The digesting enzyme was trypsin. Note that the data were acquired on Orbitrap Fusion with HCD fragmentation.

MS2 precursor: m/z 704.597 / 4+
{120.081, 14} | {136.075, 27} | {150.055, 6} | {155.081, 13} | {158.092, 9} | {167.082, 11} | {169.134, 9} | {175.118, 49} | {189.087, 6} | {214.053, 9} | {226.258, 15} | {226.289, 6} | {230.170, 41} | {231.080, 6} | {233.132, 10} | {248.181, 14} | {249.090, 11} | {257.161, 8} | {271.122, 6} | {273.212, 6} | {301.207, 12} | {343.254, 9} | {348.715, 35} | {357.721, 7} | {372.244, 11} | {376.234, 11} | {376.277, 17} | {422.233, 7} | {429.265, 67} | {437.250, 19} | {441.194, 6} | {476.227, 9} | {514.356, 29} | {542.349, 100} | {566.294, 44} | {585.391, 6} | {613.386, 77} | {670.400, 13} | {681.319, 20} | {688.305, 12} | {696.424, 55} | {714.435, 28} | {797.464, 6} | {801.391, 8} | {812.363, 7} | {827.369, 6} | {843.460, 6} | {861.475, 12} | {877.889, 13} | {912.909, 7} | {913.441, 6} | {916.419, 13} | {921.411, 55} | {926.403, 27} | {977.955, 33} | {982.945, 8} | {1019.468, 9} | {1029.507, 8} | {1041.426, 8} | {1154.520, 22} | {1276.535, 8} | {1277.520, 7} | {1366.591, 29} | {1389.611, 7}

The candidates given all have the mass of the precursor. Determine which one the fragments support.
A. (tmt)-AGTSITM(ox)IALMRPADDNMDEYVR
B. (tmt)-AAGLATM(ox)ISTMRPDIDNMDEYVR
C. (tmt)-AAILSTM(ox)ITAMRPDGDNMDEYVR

Choice B, (tmt)-AAGLATM(ox)ISTMRPDIDNMDEYVR. Matched b and y ions: 8 for A, 20 for B and 9 for C.

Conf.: secure, 99%
Peak annotations: 136.075 [imm(Y)] | 158.092 [y1-17] | 175.118 [y1] | 189.087 [int(ST)] | 230.170 [cleaved tag] | 231.080 [int(TM(ox)-18)] | 249.090 [int(TM(ox))] | 257.161 [y2-17] | 273.212 [a1] | 301.207 [b1] | 372.244 [b2] | 429.265 [b3] | 437.250 [y3] | 441.194 [int(PDID)] | 476.227 [int(STMR)] | 514.356 [a4] | 542.349 [b4] | 566.294 [y4] | 585.391 [a5] | 613.386 [b5] | 681.319 [y5] | 696.424 [b6-18] | 714.435 [b6] | 812.363 [y6] | 827.369 [y13^2+] | 843.460 [b7-18] | 861.475 [b7] | 877.889 [y14^2+] | 921.411 [y15^2+] | 926.403 [y7] | 977.955 [y16^2+] | 1041.426 [y8] | 1154.520 [y9] | 1366.591 [y11]